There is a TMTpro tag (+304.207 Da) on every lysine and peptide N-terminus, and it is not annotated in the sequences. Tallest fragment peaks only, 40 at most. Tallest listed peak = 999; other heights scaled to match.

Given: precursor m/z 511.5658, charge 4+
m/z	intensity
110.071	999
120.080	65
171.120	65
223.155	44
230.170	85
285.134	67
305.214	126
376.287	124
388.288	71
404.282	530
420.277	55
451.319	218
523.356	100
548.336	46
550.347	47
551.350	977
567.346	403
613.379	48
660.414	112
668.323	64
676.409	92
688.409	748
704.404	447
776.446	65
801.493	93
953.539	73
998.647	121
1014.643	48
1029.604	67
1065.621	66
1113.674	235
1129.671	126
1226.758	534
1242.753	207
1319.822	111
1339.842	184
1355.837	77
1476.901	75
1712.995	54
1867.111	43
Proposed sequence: no peptide assigned

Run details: Sampled organism(s): Mus musculus. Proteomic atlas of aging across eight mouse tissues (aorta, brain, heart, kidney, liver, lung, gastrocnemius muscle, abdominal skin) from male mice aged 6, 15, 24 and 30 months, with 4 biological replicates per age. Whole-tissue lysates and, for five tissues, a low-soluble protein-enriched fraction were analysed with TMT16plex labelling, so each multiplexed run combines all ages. Protein cleavage by trypsin. Instrument | Orbitrap Fusion Lumos.